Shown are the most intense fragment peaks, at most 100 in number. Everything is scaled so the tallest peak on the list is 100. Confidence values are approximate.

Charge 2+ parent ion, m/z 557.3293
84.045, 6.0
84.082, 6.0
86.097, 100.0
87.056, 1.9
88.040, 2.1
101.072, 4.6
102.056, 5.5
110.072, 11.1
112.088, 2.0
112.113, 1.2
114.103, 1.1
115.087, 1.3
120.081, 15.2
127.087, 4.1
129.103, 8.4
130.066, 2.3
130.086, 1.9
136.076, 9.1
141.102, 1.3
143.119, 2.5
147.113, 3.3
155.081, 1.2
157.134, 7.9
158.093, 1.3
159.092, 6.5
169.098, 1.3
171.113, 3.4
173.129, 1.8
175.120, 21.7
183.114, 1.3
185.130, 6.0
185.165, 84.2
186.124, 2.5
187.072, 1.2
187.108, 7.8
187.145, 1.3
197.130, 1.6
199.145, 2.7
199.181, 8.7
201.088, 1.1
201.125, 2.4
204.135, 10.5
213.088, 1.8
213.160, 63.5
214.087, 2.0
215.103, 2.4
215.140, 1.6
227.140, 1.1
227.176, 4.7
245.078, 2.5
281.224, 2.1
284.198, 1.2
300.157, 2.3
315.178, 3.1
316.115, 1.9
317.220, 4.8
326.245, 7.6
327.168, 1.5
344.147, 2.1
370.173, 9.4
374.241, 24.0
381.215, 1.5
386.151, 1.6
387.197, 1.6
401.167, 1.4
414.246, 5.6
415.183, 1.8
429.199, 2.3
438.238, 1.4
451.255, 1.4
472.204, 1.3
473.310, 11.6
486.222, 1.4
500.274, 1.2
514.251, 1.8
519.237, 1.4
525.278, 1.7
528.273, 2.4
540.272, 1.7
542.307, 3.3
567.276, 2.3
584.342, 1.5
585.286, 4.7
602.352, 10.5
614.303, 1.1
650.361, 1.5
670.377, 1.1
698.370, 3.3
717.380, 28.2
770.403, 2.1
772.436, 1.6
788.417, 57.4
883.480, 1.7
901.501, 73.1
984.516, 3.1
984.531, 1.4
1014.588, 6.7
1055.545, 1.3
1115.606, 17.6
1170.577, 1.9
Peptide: VLLADEVGLGK [99%]
Modifications: none | Theoretical neutral mass: 1112.6441 Da | Error: -0.1 ppm | Bonds covered: 10 of 10 | Residues whose order the peaks leave open: none
Assignments: Imm-E-H2O at 84.05 | Imm-K-NH3 at 84.08 | Imm-L/I at 86.10 | Imm-D at 88.04 | Imm-E at 102.06 | y1-H2O at 129.10 | y1-NH3 at 130.09 | GL-CO internal at 143.12 | y1 at 147.11 | LA-CO internal at 157.13 | GL internal at 171.11 | LA internal at 185.13 | a2 at 185.17 | y2-H2O at 186.12 | AD internal at 187.07 | y2-NH3 at 187.11 | LL-CO internal at 199.18 | y2 at 204.14 | b2 at 213.16 | LL internal at 227.18 | DE internal at 245.08 | LAD internal at 300.16 | ADE internal at 316.12 | y3 at 317.22 | b3 at 326.25 | DEV internal at 344.15 | y4 at 374.24 | DEVG internal at 401.17 | ADEV internal at 415.18 | LADE internal at 429.20 | y9^2 at 451.26 | y5 at 473.31 | y6-H2O at 584.34 | y6 at 602.35 | y7 at 717.38 | y8-H2O at 770.40 | y8 at 788.42 | y9 at 901.50 | y10 at 1014.59

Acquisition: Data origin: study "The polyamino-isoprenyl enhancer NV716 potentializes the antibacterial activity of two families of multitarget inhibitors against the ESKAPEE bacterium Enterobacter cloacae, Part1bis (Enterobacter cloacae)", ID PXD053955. organism=Enterobacter cloacae. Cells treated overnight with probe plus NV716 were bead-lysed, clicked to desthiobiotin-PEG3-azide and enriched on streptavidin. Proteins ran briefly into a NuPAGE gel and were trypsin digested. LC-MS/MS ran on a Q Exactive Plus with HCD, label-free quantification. Sample conditions: strain: ATCC 23355; material: cell lysate; extract: streptavidin enrichment of click-labelled proteins. The digestion used trypsin. The instrument used was Q Exactive Plus. Multiply charged fragments may be listed at their singly charged m/z, since the data were charge-deconvoluted.